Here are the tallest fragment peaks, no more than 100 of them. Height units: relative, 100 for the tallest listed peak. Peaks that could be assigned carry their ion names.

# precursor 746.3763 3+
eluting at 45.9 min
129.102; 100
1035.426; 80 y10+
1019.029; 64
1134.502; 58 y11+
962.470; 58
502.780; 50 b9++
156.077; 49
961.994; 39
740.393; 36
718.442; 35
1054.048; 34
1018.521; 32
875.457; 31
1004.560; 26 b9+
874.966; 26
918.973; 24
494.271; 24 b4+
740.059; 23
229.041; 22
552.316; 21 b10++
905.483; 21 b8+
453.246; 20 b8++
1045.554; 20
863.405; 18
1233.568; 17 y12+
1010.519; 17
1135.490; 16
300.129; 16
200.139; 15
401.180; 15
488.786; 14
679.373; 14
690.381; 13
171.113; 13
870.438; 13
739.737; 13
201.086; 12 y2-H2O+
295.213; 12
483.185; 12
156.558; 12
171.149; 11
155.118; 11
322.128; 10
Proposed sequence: KDHLPVSQVVVGDTDRQGSEA (probable, 90%)
Modifications: none; Molecular formula: C93H153N29O35; Mass error: -0.6 ppm; Bond coverage: 5 of 20; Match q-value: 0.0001; From protein: Contactin-associated protein-like 2 (CNTNAP2, Q9UHC6); Organism: Homo sapiens; Order taken from the database: K1-L4, P5-Q8, G12-A21

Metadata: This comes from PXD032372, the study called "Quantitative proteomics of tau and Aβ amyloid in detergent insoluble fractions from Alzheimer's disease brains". The biological material was derived from Homo sapiens. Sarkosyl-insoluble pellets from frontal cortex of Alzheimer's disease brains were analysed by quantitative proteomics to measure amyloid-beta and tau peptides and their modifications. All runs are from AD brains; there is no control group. Conditions of this sample: material: frontal cortex; clinical group: Alzheimer's disease. Protease: Lys-N. Fragmentation by HCD; spectra measured on Orbitrap Eclipse.